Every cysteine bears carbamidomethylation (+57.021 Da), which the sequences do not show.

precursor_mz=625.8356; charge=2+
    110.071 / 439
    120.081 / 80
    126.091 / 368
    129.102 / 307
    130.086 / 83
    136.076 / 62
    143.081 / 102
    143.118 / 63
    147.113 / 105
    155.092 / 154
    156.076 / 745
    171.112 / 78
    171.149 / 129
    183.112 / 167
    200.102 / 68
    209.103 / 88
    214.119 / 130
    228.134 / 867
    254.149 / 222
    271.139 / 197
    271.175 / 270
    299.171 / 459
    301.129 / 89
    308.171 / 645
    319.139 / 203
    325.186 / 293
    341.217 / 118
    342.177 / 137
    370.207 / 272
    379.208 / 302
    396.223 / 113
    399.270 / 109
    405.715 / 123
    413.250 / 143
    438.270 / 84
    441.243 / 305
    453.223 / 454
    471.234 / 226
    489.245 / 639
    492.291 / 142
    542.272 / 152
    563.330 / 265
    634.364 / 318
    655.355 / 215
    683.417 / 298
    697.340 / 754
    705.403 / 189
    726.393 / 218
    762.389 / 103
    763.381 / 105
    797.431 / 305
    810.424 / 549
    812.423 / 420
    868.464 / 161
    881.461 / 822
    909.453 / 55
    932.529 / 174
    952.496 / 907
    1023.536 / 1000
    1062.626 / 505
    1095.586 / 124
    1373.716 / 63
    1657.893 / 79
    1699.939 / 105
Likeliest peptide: AGVAAALAHK[+42.0106]YH
ID confidence: 99%
Modifications: acetylation on K10; Formula: C57H87N17O15; Precursor error: -0.1 ppm; Intensity explained: 64%; Bonds covered: 8 of 11; Neutral mass: 1249.657 Da; Termini: one end was not made by the enzyme
Peaks accounted for: immonium H 110.07; immonium K(ac)-NH3 126.09; immonium Y 136.08; internal-AA 143.08; immonium K(ac) 143.12; y1 156.08; internal-VA 171.11; internal-AH 209.10; internal-AAA 214.12; b3 228.13; a4 271.18; b4 299.17; y2-H2O 301.13; internal-HK[+42.0106] 308.17; y2 319.14; b5 370.21; internal-AHK[+42.0106] 379.21; y6^2 405.72; a6 413.25; b6 441.24; y3-H2O 471.23; y3 489.25; internal-LAHK[+42.0106] 492.29; internal-AHK[+42.0106]Y 542.27; y5 697.34; y6 810.42; y7 881.46; b10 932.53; y8 952.50; y9 1023.54; b11 1095.59

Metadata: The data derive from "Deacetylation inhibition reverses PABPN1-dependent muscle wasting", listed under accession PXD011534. The sample was taken from Mus musculus. Sample details: genotype: PABPN1 knockdown (shRNA); extract: acetyl-lysine peptide enrichment. enzyme=trypsin. Measurements were performed with Q Exactive as the instrument.